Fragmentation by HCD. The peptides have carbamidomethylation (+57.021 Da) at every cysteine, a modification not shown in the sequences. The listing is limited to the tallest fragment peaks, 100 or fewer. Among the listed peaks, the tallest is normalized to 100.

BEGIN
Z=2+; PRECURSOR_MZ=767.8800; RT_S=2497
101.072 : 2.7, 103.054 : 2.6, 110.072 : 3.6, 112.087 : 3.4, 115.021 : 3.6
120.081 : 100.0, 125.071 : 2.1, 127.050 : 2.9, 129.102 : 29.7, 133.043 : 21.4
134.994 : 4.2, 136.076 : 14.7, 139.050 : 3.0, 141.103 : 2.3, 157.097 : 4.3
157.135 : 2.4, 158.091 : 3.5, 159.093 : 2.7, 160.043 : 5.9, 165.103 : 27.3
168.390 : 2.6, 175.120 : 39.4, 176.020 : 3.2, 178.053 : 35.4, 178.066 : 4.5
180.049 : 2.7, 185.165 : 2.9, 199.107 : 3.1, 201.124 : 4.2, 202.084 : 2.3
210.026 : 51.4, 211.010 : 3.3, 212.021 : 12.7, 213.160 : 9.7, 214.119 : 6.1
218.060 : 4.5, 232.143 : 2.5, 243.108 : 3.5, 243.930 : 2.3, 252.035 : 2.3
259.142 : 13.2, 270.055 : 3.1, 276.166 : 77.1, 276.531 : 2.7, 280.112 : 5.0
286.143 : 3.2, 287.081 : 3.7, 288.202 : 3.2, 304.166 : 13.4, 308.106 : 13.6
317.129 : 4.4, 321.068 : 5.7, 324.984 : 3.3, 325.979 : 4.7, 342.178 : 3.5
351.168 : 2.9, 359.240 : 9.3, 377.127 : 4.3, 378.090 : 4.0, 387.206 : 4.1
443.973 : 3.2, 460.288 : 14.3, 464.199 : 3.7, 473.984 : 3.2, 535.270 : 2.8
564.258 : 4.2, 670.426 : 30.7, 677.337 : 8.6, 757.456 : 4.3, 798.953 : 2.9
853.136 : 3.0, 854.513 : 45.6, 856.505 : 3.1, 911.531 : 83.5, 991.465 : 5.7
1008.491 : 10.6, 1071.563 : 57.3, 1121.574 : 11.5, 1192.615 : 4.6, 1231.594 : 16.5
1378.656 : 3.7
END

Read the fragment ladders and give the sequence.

Neutral precursor mass: 1533.745 Da, from m/z 767.8800 at charge 2+.

y ladder (C-terminus first), start = water + proton (19.018):
y1 175.120: +156.102 = R
y2 288.202: +113.082 = L/I
y3 359.240: +71.038 = A
y4 460.288: +101.048 = T
y6 670.426: +210.138 = possibly L/I + P
y7 757.456: +87.030 = S
y8 854.513: +97.057 = P
y9 911.531: +57.018 = G
y10 1071.563: +160.032 = C(+57.02)
y11 1231.594: +160.031 = C(+57.02)
y12 1378.656: +147.062 = F
Taking the last y ion from MH+ leaves 156.10 = possibly R, or G + V

b series, read from the N-terminus, beginning at a proton (1.007):
b? 157.097: +156.090 = possibly R, or G + V
b? 304.166: +147.069 = F
b? 464.199: +160.033 = C(+57.02)

From these steps alone: [gap 156.090]FCCGPS[gap 210.138]TALR. Read L as L or I.

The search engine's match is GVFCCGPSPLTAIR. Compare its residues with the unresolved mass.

GV weighs 156.090, for the gap of 156.090.
PL weighs 210.137, for the gap of 210.138.
Whole peptide: calculated 1533.743 Da, measured 1533.745.

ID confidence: 0.99
Ions assigned: 112.087 (imm(R-NH3)), 120.081 (imm(F)), 129.102 (a2), 133.043 (imm(C(cam))), 157.097 (b2), 158.091 (y1-NH3), 175.120 (y1), 218.060 (int CG), 280.112 (int FC-CO), 288.202 (y2), 304.166 (b3), 308.106 (int FC), 321.068 (int CC), 359.240 (y3), 378.090 (int CCG), 460.288 (y4), 464.199 (b4), 670.426 (y6), 757.456 (y7), 854.513 (y8), 911.531 (y9), 1071.563 (y10), 1231.594 (y11), 1378.656 (y12)